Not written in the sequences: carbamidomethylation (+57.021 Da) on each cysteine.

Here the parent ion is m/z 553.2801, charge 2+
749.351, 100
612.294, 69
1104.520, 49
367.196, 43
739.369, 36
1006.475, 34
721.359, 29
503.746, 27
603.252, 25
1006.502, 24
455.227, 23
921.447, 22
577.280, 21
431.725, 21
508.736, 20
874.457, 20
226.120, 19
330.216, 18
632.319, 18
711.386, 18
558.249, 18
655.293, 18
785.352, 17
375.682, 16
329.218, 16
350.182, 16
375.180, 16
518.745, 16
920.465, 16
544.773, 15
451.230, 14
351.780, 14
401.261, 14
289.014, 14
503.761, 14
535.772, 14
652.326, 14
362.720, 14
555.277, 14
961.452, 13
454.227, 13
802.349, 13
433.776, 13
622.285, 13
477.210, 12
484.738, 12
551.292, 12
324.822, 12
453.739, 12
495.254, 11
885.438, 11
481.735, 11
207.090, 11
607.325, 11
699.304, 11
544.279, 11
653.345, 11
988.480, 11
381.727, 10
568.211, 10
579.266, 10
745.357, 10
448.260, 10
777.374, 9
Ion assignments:
226.120: b3-H2O
367.196: y3
375.180: y7++
431.725: y8++
451.230: y9-H2O++
454.227: y4
503.746: y10++
544.279: prec-H2O++
544.773: prec-NH3++
551.292: b6
555.277: y5
612.294: y6
721.359: b8-H2O
739.369: b8
749.351: y7
988.480: y10-H2O
1006.502: y10
Candidates, best first:
1) VSGLHGTSYGK, probability 99%
Molecular formula: C48H76N14O16
Monoisotopic mass: 1104.5564 Da
Intensity explained: 39%
Source protein: Poly(ADP-ribose) polymerase family member 12 (PARP12, E1B7S1)
Residues: 584-594
Measured neutral mass: 1104.546 Da
Residues the ladder does not order: S2-G3, Y9-K11

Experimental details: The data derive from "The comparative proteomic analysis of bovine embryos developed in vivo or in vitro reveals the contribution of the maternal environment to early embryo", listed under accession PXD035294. The sample was prepared from Bos taurus. Sample conditions: material: pool of 4 embryos; time: 8-12 cell stage. Digest: trypsin. The instrument in this experiment was timsTOF.